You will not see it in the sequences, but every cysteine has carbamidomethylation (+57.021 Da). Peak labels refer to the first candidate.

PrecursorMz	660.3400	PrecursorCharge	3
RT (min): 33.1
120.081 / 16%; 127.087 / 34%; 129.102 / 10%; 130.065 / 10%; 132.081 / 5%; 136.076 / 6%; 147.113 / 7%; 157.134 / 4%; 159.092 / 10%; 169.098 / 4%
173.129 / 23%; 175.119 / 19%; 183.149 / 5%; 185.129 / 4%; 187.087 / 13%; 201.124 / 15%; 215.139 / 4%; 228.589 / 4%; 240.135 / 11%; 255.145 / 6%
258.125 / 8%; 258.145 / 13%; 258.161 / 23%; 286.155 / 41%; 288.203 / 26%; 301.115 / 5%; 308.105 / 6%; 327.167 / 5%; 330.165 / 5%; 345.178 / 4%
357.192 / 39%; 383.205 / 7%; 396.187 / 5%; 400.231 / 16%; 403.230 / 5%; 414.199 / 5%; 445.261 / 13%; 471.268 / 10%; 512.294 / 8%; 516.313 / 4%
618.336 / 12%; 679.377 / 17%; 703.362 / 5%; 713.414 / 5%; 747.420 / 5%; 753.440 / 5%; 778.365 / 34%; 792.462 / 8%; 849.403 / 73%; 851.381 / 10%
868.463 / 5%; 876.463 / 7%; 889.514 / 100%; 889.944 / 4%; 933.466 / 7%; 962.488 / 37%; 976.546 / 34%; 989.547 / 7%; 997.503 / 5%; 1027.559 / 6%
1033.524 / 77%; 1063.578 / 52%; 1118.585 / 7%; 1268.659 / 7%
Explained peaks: 173.129 is a2, 175.119 is y1, 201.124 is b2, 288.203 is y2, 512.294 is y4, 703.362 is y12++, 753.440 is y6, 868.463 is y7, 889.944 is y15++, 933.466 is y16++, 997.503 is y8, 1268.659 is y11
Match: ISIEMHGTLEDQLSHLR - 90%
Modified residues: none | Monoisotopic mass: 1977.9942 Da | Error: +2.0 ppm | Explained intensity: 13% | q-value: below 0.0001 | Protein match: Alpha-actinin-1 (ACTN1, P12814) | Location: 656-672 | Protein's organism: Homo sapiens | Residues the ladder does not order: I3-M5, G7-L9, Q12-L13, S14-H15
Further peaks fit a co-eluting peptide: VWAIACFAPQR/2 at m/z 659.84, with 286.155 is b2, 357.192 is b3, 400.231 is y3, 471.268 is y4, 618.336 is y5, 778.365 is y6, 849.403 is y7, 962.488 is y8, 1033.524 is y9

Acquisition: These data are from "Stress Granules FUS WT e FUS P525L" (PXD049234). The sample was prepared from Homo sapiens. Recorded for this sample: material: stress granule immunoprecipitate; genotype: FUS wild type; treatment: anti-GFP pull-down (GFP-G3BP1); stress: sodium arsenite 0.5 mM. The protease used was trypsin. Acquisition: HCD on Orbitrap Exploris 480.